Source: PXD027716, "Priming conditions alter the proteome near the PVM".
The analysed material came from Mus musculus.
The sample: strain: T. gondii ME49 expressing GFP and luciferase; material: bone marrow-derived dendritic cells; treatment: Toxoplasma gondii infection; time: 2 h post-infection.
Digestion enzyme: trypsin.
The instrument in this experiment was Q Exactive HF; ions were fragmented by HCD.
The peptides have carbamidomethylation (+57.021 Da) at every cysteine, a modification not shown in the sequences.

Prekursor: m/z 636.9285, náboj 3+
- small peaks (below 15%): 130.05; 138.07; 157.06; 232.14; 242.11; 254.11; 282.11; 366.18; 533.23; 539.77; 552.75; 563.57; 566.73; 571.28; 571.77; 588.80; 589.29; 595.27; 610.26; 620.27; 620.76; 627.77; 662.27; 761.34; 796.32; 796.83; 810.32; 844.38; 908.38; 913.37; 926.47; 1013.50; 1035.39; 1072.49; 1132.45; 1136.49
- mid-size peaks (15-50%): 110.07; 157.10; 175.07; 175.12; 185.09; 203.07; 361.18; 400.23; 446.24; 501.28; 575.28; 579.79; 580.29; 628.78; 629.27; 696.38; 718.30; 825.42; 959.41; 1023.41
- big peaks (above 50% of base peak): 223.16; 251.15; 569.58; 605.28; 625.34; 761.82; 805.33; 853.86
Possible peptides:
- DSPSSSEDREEDEPSSR, probability 99%
PTMs: none | Molecular formula: C72H113N23O38 | Mass error: +1.0 ppm | Backbone bonds with an ion: 9 of 16 | From protein: Torsin-1A-interacting protein 1 (Tor1aip1, Q921T2) | Organism: Mus musculus | Order not shown by the fragments: D1-S2, S6-E7, R9-D12, P14-S16
Ions assigned: 175.07 is a2, 175.12 is y1, 203.07 is b2, 282.11 is b3-H2O, 446.24 is y4, 552.75 is y9^2, 569.58 is y15^3, 575.28 is y5, 610.26 is y10^2, 718.30 is y12^2, 761.82 is y13^2, 796.32 is y14-H2O^2, 796.83 is y14-NH3^2, 805.33 is y14^2, 853.86 is y15^2